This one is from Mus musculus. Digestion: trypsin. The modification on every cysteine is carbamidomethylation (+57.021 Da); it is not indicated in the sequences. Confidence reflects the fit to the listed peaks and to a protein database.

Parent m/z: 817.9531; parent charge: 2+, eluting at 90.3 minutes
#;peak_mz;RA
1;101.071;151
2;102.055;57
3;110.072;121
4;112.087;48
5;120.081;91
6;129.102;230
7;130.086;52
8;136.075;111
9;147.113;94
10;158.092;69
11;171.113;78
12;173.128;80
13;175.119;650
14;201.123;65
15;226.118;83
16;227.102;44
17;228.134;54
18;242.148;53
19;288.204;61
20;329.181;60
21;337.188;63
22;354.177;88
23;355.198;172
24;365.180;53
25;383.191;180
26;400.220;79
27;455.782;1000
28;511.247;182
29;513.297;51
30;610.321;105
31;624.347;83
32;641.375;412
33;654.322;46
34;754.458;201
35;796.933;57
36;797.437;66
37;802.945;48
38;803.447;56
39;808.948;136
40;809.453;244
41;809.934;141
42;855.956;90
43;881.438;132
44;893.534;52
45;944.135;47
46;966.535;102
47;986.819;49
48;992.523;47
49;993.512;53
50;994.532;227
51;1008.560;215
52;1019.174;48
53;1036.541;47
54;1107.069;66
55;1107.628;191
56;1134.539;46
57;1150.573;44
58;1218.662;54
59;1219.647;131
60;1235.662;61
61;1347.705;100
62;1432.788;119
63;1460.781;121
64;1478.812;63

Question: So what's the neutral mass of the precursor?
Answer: Taking the proton mass 1.00728 off the m/z and then multiplying by 2 gives 1633.892 Da.

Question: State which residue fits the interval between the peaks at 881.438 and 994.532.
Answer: A difference of 113.094 is observed; it matches leucine or isoleucine (L/I), residue mass 113.084.

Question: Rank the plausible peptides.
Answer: {"[-17.0265]-QASLQVDRLPQQIR": 0.99}

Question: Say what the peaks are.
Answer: 101.071 -> imm. Q | 112.087 -> imm. R-NH3 | 158.092 -> y(1)-NH3 | 173.128 -> internal-SL-CO | 175.119 -> y(1) | 201.123 -> internal-SL | 226.118 -> internal-PQ | 228.134 -> internal-QV | 242.148 -> internal-LQ | 288.204 -> y(2) | 329.181 -> internal-SLQ | 354.177 -> internal-PQQ | 355.198 -> a(4) | 365.180 -> b(4)-H2O | 383.191 -> b(4) | 400.220 -> internal-ASLQ | 455.782 -> y(7) 2+ | 511.247 -> b(5) | 513.297 -> y(8) 2+ | 610.321 -> b(6) | 624.347 -> y(5)-NH3 | 641.375 -> y(5) | 754.458 -> y(6) | 808.948 -> prec-H2O 2+ | 809.453 -> prec-H2O 2+ iso1 | 881.438 -> b(8) | 893.534 -> y(7)-NH3 | 966.535 -> a(9) | 994.532 -> b(9) | 1008.560 -> y(8)-NH3 | 1107.628 -> y(9)-NH3 | 1219.647 -> b(11) | 1347.705 -> b(12) | 1432.788 -> a(13) | 1460.781 -> b(13)